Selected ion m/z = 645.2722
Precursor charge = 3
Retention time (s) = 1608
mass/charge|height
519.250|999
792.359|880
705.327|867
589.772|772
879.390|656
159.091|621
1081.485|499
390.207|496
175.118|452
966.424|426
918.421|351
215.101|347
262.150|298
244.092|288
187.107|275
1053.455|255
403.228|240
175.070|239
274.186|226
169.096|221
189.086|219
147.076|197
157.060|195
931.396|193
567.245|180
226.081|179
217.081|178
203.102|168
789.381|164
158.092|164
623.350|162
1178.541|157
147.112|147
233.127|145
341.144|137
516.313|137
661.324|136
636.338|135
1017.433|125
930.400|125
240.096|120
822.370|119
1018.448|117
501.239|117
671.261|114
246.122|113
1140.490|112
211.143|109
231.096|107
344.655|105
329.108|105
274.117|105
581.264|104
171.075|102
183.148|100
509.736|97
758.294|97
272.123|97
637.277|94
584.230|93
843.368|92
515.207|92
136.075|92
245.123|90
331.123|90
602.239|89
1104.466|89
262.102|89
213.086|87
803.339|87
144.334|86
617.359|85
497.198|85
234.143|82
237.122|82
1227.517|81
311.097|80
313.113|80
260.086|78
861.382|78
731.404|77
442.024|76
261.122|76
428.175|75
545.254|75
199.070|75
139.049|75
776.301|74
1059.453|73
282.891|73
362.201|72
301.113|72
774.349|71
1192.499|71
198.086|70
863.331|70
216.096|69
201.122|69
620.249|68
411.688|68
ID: VDGSSSSSSSSSSSWEQSR
Estimated probability: 0.99
Runners-up: n/a
Modified residues: none
Formula: C74H116N24O37
Error: +0.7 ppm
Bond coverage: 14 of 18
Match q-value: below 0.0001
Ion assignments: 147.076 internal SS-CO; 157.060 internal SS-H2O; 158.092 y1-NH3; 159.091 imm(W); 175.070 internal SS; 175.118 y1; 187.107 a2; 198.086 internal QS-H2O; 215.101 b2; 216.096 internal QS; 244.092 internal SSS-H2O; 245.123 y2-NH3; 246.122 internal SW-CO; 260.086 internal DGS; 262.102 internal SSS; 262.150 y2; 272.123 b3; 274.117 internal SW; 341.144 b4-H2O; 344.655 y5-NH3(2+); 390.207 y3; 428.175 b5-H2O; 501.239 y4-H2O; 515.207 b6-H2O; 519.250 y4; 602.239 b7-H2O; 620.249 b7; 705.327 y5; 774.349 y6-H2O; 776.301 b9-H2O; 792.359 y6; 861.382 y7-H2O; 863.331 b10-H2O; 879.390 y7; 966.424 y8; 1053.455 y9; 1140.490 y10; 1227.517 y11
Probable second peptide in the scan: TEQQM(+15.99)MYAGSK/2 at m/z 645.28, with 147.112 y1; 231.096 b2; 234.143 y2; 362.201 y4; 803.339 y7; 931.396 y8; 1059.453 y9

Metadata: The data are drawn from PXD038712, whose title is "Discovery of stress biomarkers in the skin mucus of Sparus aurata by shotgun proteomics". The specimen is from Sparus aurata. Sample details: material: skin mucus; treatment: hypoxia. Digestion was done with trypsin. Run on Q Exactive.